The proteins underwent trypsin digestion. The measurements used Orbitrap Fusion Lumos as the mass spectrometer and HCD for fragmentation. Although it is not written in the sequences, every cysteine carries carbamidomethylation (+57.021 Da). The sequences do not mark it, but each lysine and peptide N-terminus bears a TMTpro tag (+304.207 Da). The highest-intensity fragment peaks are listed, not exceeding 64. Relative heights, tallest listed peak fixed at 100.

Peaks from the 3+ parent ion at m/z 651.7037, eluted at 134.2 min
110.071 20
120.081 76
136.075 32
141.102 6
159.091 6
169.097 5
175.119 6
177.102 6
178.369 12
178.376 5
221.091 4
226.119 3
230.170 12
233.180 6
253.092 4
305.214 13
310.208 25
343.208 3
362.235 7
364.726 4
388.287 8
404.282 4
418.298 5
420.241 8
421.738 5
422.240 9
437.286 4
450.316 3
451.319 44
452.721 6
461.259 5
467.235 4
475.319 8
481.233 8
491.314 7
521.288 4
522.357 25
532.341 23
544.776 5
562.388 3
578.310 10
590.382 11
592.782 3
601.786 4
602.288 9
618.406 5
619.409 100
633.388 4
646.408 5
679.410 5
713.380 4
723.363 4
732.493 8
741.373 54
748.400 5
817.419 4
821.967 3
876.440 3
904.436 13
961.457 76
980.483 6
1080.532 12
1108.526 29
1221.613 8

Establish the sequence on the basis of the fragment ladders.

Precursor at m/z 651.7037 and 3+, hence neutral mass 1952.089 Da.

Series: y; read from: C-terminus; start: water plus a proton (19.018):
y1 451.319: +432.301 = K(+304.21)
y2 522.357: +71.038 = A
y3 619.409: +97.052 = P
y4 732.493: +113.084 = L/I
Step from the final y ion to the whole peptide (MH+): 1220.60 = residues not identified by this step

b ladder, starting at 1.007 for a proton, read from the N-terminus:
b1 420.241: +419.234 = D with the terminal +304.21
b2 521.288: +101.047 = T
b3 578.310: +57.022 = G
b4 741.373: +163.063 = Y
b5 904.436: +163.063 = Y
b6 961.457: +57.021 = G
b7 1108.526: +147.069 = F
b8 1221.613: +113.087 = L/I

Sequence matched: DTGYYGFLLPAK (theoretical mass 1952.090 Da). The masses do not tell L from I, so that choice is not read from the ladders.

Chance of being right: 99%
Fragment annotation: {"120.081": "Imm-F", "136.075": "Imm-Y", "141.102": "int PA-CO", "169.097": "int PA", "221.091": "int GY", "305.214": "intact tag", "310.208": "y3^2", "420.241": "b1", "451.319": "y1", "521.288": "b2", "522.357": "y2", "578.310": "b3", "619.409": "y3", "713.380": "a4", "723.363": "b4-H2O", "732.493": "y4", "741.373": "b4", "876.440": "a5", "904.436": "b5", "961.457": "b6", "1080.532": "a7", "1108.526": "b7", "1221.613": "b8"}